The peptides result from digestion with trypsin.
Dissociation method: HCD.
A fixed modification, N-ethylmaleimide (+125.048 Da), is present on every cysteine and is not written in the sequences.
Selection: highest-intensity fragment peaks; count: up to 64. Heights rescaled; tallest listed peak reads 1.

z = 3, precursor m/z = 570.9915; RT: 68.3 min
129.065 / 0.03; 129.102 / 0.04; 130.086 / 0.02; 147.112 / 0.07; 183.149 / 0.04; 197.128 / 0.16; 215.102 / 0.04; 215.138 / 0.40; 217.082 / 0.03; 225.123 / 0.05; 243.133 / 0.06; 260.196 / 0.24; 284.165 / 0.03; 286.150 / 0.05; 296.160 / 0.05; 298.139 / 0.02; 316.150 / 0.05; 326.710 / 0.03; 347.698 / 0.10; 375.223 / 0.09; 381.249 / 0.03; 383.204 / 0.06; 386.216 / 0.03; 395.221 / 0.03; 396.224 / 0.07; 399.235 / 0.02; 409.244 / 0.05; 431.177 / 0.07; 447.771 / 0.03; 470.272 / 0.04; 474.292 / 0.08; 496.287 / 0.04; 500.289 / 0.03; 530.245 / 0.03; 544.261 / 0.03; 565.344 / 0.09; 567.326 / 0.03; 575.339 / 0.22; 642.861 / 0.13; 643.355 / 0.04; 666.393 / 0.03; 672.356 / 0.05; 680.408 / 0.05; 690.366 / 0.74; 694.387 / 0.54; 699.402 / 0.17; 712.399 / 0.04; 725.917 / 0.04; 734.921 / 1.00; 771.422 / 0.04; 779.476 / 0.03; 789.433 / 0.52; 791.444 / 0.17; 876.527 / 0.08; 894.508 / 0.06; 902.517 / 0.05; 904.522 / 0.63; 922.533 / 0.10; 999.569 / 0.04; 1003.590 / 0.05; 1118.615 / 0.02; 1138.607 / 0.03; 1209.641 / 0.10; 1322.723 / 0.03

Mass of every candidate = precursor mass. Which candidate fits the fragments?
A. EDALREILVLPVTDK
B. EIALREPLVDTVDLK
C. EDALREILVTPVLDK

Option B, EIALREPLVDTVDLK.

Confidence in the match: near certain
Peak identities: y1 = 147.112, y2 = 260.196, y3 = 375.223, y4 = 474.292, y5 = 575.339, y6 = 690.366, y7 = 789.433, y7 2+ = 395.221, y8 = 902.517, y9 = 999.569, y9 2+ = 500.289, y11 2+ = 642.861, y12 2+ = 699.402, y13 2+ = 734.921, b2 = 243.133, b6 = 712.399, b8 = 922.533, y1-H2O = 129.102, y1-NH3 = 130.086, y6-H2O = 672.356, y7-H2O = 771.422, y7-H2O 2+ = 386.216, y13-H2O 2+ = 725.917, b2-H2O = 225.123, b3-H2O = 296.160, b4-H2O = 409.244, b5-H2O = 565.344, b6-H2O = 694.387, b6-H2O 2+ = 347.698, b7-H2O = 791.444, b7-H2O 2+ = 396.224, b8-H2O = 904.522, b9-H2O = 1003.590, b10-H2O = 1118.615, a2 = 215.138, internal-VD = 215.102, internal-DT = 217.082, internal-RE = 286.150, internal-VDT-H2O = 298.139, internal-VDT = 316.150, internal-REP = 383.204, internal-LRE = 399.235, internal-DTVD = 431.177, internal-ALRE = 470.272, internal-LREP = 496.287